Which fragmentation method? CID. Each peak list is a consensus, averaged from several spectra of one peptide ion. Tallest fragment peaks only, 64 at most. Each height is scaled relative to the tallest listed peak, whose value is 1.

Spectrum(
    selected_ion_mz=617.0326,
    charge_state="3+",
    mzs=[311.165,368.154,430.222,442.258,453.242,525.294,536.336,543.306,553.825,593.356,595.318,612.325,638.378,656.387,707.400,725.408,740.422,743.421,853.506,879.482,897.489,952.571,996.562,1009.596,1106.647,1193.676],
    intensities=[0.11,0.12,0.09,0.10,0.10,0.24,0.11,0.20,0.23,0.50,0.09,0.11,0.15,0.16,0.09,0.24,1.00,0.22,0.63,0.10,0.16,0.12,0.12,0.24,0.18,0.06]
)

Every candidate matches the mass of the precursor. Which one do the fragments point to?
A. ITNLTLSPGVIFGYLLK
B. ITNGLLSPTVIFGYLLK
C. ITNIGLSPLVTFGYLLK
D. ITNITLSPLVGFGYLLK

A
Match counts for b and y ions: 15 for A, 7 for B, 4 for C and 11 for D.

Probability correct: 99%
Fragment ions:
536.336 y4
593.356 y5 +G
740.422 y6 +F
853.506 y7 +I
952.571 y8 +V
1009.596 y9 +G
1106.647 y10 +P
553.825 y10 2+
1193.676 y11 +S
442.258 b4
543.306 b5 +T
656.387 b6 +L
743.421 b7 +S
897.489 b9 +PG
996.562 b10 +V
311.165 b3-H2O
525.294 b5-H2O
638.378 b6-H2O
725.408 b7-H2O
879.482 b9-H2O
368.154 int FGY
430.222 int TNLT